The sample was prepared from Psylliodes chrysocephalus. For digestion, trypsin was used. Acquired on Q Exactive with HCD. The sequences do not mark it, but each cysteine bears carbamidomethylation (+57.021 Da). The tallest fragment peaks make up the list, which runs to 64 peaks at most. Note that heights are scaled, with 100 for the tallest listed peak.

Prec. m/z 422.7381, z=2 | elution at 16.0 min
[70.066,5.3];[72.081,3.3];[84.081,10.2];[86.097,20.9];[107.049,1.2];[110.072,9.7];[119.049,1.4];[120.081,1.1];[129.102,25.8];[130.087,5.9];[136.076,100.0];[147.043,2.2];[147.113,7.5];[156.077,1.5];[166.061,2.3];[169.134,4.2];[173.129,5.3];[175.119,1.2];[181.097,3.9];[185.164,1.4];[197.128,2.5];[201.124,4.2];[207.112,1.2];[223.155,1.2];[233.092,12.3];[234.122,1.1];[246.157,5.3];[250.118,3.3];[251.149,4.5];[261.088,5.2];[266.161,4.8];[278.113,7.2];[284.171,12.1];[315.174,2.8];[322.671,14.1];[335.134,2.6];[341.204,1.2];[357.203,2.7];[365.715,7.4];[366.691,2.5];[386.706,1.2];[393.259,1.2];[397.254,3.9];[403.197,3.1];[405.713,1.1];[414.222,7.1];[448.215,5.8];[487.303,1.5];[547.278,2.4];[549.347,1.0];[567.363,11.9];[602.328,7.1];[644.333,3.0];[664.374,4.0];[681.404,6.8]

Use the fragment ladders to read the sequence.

A neutral mass of 843.462 Da follows from the precursor at m/z 422.7381 with charge 2+.

y series | from C-terminus | start H2O + H+ (19.018):
y1 147.113: +128.095 = K
y2 284.171: +137.058 = H
y3 397.254: +113.083 = L/I
y5 567.363: +170.109 = a gap that could be A + V, or G + L/I
y6 681.404: +114.041 = N
MH+ exceeds the last y ion by 163.06, corresponding to Y

b-ion series, N-terminus onward, starting at 1.007 (a proton):
b2 278.113: +277.106 = a gap that could be N + Y
b3 335.134: +57.021 = G
b4 448.215: +113.081 = L/I
MH+ minus water minus the last b ion: 378.24 = a gap (residues unknown)

Sequence matched: YNGLIHK (theoretical mass 843.460 Da). The mass differences alone cannot distinguish L from I.

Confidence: very strong
Annotated peaks: Imm-K-NH3 at 84.081 | Imm-L/I at 86.097 | Imm-H at 110.072 | y1-H2O at 129.102 | y1-NH3 at 130.087 | Imm-Y at 136.076 | y1 at 147.113 | internal-IH-CO at 223.155 | a2 at 250.118 | internal-IH at 251.149 | b2-NH3 at 261.088 | y2-H2O at 266.161 | b2 at 278.113 | y2 at 284.171 | b3 at 335.134 | y6^2 at 341.204 | y3 at 397.254 | parent-NH3^2 at 414.222 | b4 at 448.215 | y5 at 567.363 | y6-NH3 at 664.374 | y6 at 681.404